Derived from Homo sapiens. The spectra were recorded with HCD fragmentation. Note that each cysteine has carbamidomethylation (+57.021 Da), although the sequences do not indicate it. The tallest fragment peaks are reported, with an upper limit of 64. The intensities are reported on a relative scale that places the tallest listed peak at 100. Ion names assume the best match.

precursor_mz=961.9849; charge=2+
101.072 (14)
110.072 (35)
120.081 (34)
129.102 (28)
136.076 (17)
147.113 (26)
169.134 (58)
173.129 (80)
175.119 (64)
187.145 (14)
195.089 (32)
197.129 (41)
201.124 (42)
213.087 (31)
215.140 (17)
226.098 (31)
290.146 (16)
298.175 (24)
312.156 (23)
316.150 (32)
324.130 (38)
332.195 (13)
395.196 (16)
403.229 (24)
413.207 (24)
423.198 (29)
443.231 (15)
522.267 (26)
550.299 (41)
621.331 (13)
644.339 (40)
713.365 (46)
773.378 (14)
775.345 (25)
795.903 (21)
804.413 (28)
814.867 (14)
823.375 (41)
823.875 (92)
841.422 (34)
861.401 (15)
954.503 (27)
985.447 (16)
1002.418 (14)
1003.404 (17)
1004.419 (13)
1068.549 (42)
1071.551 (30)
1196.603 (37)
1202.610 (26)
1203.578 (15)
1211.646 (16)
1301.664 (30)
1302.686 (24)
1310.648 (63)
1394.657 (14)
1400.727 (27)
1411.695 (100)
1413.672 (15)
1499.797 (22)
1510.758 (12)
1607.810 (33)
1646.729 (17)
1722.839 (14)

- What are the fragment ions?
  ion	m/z
y1	175.12
y2	290.15
y3	403.23
y4	550.30
y5	713.37
y6	841.42
y7	954.50
y8	1068.55
y9	1196.60
y10	1310.65
y11	1411.70
y12	1510.76
y13	1607.81
y13²⁺	804.41
y14	1722.84
b2	201.12
b3	316.15
b4	413.21
y11-NH3	1394.66
y13-NH3²⁺	795.90
b4-H2O	395.20
a2	173.13
internal PV-CO	169.13
internal PV	197.13
internal DP	213.09
internal PVT	298.18
internal VDP	312.16
Imm-Q	101.07
Imm-F	120.08
Imm-Y	136.08

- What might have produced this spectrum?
  TVDPVTNQNLQYFLDR
Probability correct: 99%
Runners-up: none